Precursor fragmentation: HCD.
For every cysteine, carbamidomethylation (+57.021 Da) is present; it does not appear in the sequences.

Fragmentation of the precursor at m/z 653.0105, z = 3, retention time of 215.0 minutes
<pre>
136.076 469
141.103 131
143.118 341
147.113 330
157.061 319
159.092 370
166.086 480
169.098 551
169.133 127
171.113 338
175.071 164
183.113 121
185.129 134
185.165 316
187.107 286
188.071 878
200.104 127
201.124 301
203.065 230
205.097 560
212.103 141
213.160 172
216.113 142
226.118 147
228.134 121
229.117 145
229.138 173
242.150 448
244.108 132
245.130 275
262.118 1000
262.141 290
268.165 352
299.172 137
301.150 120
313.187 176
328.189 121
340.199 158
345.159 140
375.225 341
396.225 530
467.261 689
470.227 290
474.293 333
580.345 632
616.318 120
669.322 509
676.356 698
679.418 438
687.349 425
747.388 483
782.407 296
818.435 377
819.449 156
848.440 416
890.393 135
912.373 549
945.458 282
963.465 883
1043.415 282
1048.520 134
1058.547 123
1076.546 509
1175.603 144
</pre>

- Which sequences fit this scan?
  SDPAVQAIVLDTASDVLDK (prob. 99%)

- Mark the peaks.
  y1	147.113
a2	175.071
b2	203.065
y4-NH3++	229.138
y2	262.141
internal PAV	268.165
internal AVQ	299.172
internal QAI	313.187
internal VLD	328.189
y3	375.225
internal PAVQ	396.225
internal PAVQA	467.261
b5	470.227
y4	474.293
internal PAVQAI	580.345
b7	669.322
y6	676.356
y7	747.388
b8	782.407
y8	848.440
y9-H2O	945.458
y9	963.465
y10-H2O	1058.547
y10	1076.546
y11	1175.603

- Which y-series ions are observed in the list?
  y1, y2, y3, y4, y6, y7, y8, y9, y10 and y11.

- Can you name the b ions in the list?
  b2, b5, b7 and b8.

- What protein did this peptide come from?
  Talin-1 (TLN1, Q9Y490), residues 1143 to 1161.

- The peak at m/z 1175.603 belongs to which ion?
  The m/z 1175.603 peak is y11, meaning the last 11 residues (VLDTASDVLDK), charge 1+.